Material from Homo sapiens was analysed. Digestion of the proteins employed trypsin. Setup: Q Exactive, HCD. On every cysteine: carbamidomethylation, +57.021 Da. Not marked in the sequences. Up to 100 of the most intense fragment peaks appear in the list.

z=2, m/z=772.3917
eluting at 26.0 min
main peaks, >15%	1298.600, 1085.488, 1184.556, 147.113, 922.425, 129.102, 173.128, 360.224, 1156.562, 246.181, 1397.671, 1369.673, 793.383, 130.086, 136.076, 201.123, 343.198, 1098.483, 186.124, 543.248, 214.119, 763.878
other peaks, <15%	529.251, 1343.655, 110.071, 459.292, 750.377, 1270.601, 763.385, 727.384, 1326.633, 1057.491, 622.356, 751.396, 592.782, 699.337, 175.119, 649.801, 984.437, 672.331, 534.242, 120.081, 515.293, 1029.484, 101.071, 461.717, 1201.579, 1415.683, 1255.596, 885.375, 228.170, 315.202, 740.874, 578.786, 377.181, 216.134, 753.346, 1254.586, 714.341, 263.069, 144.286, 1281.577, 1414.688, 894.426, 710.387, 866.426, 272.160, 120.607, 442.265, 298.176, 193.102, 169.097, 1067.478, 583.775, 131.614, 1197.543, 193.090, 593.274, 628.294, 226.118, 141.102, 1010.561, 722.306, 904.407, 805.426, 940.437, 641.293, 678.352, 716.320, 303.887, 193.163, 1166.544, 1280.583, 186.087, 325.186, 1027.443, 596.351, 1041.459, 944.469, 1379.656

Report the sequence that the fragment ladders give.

A precursor at m/z 772.3917 with charge 2+ means a neutral mass of 1542.769 Da.

The y ions, taken from the C-terminus, build up from water plus a proton (19.018):
y1 147.113: +128.095 = K
y2 246.181: +99.068 = V
y3 360.224: +114.043 = N
y4 459.292: +99.068 = V
y5 622.356: +163.064 = Y
y6 751.396: +129.040 = E
y7 866.426: +115.030 = D
y8 1029.484: +163.058 = Y
y? 1343.655: +314.171 = a gap that could be K + W
Subtracting the last y ion from MH+: 200.12 = a gap that could be L/I + S, or T + V

b-ion series, N-terminus onward, starting at 1.007 (a proton):
b2 201.123: +200.116 = a gap that could be L/I + S, or T + V
b3 272.160: +71.037 = A
b5 515.293: +243.133 = a gap that could be D + K, or R + S
b6 678.352: +163.059 = Y
b7 793.383: +115.031 = D
b8 922.425: +129.042 = E
b9 1085.488: +163.063 = Y
b10 1184.556: +99.068 = V
b11 1298.600: +114.044 = N
b12 1397.671: +99.071 = V
Difference between MH+ less water and the last b ion: 128.09 = K

The steps fix [200.116]A[243.133]YDEYVNVK, where a mass stands for residues that they leave open.

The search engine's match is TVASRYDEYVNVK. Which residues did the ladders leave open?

Gap 200.116 -> TV (200.116)
Gap 243.133 -> SR (243.133)
Calculated mass 1542.768 Da; observed 1542.769 Da.

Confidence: 99%
Peak identities: 1298.600 [b11+] | 1085.488 [b9+] | 1184.556 [b10+] | 147.113 [y1+] | 922.425 [b8+] | 129.102 [y1-H2O+] | 173.128 [a2+] | 360.224 [y3+] | 1156.562 [a10+] | 246.181 [y2+] | 1397.671 [b12+] | 1369.673 [a12+] | 793.383 [b7+] | 130.086 [y1-NH3+] | 136.076 [imm Y] | 201.123 [b2+] | 343.198 [y3-NH3+] | 186.124 [int VN-CO] | 543.248 [b9++] | 214.119 [int VN] | 763.878 [precursor-NH3++] | 1343.655 [y11+] | 459.292 [y4+] | 1270.601 [a11+] | 763.385 [precursor-H2O++] | 1326.633 [y11-NH3+] | 1057.491 [a9+] | 622.356 [y5+] | 751.396 [y6+] | 592.782 [b10++] | 699.337 [b12++] | 649.801 [b11++] | 672.331 [y11++] | 534.242 [b9-H2O++] | 515.293 [b5+] | 1029.484 [y8+] | 461.717 [b8++] | 1255.596 [y10-NH3+] | 228.170 [y2-H2O+] | 377.181 [int YVN] | 1281.577 [b11-NH3+] | 894.426 [a8+] | 866.426 [y7+] | 272.160 [b3+] | 442.265 [y4-NH3+] | 1067.478 [b9-H2O+] | 583.775 [b10-H2O++] | 628.294 [y10-NH3++] | 904.407 [b8-H2O+] | 641.293 [b11-NH3++] | 678.352 [b6+] | 1166.544 [b10-H2O+] | 1280.583 [b11-H2O+] | 1379.656 [b12-H2O+]